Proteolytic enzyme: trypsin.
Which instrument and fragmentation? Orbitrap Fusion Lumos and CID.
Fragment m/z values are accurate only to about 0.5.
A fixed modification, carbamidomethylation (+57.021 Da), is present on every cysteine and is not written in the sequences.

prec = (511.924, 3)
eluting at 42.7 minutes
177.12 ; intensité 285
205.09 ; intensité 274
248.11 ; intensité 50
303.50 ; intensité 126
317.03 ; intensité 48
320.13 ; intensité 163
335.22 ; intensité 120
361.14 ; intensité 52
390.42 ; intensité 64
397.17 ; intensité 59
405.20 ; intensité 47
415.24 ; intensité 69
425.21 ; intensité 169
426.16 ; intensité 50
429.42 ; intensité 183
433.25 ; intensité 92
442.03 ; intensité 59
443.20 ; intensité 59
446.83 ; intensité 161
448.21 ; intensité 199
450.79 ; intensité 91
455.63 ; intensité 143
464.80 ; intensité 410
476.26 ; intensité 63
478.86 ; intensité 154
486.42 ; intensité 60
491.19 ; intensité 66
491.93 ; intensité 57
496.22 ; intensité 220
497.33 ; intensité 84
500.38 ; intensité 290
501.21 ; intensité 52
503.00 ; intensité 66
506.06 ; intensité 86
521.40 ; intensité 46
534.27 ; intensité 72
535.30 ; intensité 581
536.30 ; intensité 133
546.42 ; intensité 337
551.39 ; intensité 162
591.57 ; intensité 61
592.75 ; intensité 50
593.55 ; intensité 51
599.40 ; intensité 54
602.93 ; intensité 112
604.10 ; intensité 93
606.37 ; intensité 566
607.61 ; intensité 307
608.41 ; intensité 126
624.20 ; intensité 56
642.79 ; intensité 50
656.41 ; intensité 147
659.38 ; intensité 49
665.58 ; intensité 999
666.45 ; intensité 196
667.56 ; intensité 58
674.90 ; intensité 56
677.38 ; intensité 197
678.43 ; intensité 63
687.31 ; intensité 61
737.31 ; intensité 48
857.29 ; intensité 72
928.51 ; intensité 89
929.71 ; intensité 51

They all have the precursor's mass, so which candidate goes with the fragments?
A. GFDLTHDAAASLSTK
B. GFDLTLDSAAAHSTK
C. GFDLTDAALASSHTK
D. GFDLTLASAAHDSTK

A
A count of matched b and y ions gives 19 for A, 10 for B, 10 for C and 10 for D.

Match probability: 0.99
Peak identities:
248.11  y2
335.22  y3
448.21  y4
535.30  y5
606.37  y6
677.38  y7
551.39  y11(2+)
665.58  y13(2+)
205.09  b2
320.13  b3
433.25  b4
534.27  b5
857.29  b8
429.42  b8(2+)
928.51  b9
464.80  b9(2+)
500.38  b10(2+)
659.38  y7-H2O
656.41  y13-H2O(2+)
415.24  b4-H2O
177.12  a2
506.06  parent-H2O(3+)
536.30  y5 M+1
678.43  y7 M+1
929.71  b9 M+1